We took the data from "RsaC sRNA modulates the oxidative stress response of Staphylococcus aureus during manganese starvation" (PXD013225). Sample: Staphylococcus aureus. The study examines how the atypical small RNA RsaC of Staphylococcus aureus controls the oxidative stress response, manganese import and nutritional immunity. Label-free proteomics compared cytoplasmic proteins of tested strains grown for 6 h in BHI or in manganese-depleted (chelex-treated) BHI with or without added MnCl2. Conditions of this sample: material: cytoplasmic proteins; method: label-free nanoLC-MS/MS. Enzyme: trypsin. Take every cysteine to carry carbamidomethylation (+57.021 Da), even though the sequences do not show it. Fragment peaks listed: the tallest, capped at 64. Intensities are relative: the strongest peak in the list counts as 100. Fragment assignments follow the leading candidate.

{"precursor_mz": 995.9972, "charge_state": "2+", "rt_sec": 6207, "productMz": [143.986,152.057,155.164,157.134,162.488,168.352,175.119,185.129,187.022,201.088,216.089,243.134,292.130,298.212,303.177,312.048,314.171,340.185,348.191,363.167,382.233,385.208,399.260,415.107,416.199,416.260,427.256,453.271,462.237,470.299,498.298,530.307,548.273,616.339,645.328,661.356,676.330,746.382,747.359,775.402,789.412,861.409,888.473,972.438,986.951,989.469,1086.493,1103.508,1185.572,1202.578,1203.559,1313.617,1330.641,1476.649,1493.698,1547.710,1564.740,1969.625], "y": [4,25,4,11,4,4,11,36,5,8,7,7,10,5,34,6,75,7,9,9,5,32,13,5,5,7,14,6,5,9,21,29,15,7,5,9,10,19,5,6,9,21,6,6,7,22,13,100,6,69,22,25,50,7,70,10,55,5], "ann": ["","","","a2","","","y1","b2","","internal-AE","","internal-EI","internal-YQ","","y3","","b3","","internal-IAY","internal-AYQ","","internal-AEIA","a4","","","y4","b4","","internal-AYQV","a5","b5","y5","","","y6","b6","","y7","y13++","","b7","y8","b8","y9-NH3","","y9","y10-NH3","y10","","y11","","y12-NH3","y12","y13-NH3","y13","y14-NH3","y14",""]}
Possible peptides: {"LAEIAYQVNQDTDNIGAR": "99%"}
Modified residues: none | Backbone bonds with an ion: 15 of 17 | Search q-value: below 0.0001 | Species: Staphylococcus aureus | Precursor neutral mass: 1989.980 Da | Order not shown by the fragments: L1-A2, G16-A17